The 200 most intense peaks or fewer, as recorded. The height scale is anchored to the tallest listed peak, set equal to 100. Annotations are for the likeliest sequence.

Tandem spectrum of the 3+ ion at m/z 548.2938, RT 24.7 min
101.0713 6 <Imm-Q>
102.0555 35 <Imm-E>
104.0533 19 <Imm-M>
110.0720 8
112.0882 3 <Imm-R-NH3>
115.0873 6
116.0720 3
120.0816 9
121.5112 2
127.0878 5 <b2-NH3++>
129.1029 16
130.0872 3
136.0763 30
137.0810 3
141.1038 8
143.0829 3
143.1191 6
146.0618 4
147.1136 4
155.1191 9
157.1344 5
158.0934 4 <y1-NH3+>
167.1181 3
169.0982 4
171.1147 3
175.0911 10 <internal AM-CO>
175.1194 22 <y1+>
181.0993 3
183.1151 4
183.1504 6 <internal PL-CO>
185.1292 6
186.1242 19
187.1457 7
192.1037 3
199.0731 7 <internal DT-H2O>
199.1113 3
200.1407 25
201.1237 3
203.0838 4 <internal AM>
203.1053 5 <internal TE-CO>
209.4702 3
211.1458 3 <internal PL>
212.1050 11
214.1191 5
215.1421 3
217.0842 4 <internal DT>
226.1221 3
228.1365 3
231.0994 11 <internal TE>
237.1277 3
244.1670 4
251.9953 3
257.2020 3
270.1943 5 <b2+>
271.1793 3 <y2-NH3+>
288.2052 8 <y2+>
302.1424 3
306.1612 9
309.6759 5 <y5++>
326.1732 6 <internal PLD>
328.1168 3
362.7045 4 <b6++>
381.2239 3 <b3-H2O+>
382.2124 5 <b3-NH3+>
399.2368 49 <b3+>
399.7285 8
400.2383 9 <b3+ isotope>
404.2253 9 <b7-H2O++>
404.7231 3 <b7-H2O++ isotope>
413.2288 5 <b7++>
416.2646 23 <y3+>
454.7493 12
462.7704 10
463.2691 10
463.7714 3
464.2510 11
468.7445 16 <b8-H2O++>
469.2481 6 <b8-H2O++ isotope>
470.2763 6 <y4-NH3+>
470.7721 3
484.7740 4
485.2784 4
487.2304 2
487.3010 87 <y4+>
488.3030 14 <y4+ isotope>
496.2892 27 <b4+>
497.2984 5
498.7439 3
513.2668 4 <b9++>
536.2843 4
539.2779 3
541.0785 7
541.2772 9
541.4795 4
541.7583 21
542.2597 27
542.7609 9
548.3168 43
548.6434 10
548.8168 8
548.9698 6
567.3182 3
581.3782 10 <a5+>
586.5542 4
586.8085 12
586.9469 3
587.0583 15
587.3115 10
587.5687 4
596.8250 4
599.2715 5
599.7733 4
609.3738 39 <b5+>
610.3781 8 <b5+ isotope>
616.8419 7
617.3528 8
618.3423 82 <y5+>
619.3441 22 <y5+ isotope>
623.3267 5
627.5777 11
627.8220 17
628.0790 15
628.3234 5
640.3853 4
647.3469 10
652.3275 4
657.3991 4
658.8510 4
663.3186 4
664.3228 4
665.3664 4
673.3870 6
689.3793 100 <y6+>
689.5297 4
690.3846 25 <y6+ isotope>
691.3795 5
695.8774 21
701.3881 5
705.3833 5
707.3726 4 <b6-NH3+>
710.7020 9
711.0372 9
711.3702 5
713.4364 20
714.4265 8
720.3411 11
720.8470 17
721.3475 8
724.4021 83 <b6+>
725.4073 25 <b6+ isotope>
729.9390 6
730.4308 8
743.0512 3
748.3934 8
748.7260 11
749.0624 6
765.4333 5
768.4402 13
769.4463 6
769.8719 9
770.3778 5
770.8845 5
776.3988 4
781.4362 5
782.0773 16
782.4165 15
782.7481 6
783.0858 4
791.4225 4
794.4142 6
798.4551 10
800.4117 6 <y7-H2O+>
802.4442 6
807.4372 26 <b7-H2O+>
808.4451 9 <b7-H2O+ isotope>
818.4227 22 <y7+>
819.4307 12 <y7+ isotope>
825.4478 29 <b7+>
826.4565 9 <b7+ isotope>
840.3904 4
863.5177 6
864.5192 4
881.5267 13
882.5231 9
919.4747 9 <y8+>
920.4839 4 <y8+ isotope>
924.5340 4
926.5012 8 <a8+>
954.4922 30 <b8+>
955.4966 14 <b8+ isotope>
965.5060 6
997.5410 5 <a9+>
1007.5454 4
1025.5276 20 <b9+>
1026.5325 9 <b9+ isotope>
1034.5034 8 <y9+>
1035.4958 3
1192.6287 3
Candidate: RIEPLDTEAMAQIR
Reliability: very strong
Modifications: none
Elemental formula: C69H119N21O23S
Error: +5.3 ppm
Matched intensity: 51%
Cleavages seen: 12 of 13
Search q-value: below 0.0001
Protein match: Nicotinate-nucleotide--dimethylbenzimidazole phosphoribosyltransferase (cobT, A0A8S0XBY8)
Protein positions: 21-34
Precursor neutral mass: 1641.860 Da
Order not shown by the fragments: R1-I2

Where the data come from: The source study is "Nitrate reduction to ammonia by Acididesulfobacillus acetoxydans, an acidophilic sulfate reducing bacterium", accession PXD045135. The sample derives from Acididesulfobacillus acetoxydans. Sample conditions: strain: DSM 29876; material: cells; medium: anoxic basal medium with glycerol and yeast extract; time: mid-exponential phase; treatment: sulfate as electron acceptor (20 mM sulfate). The enzyme used for digestion was trypsin. Spectra were recorded on Orbitrap Exploris 480 using HCD fragmentation.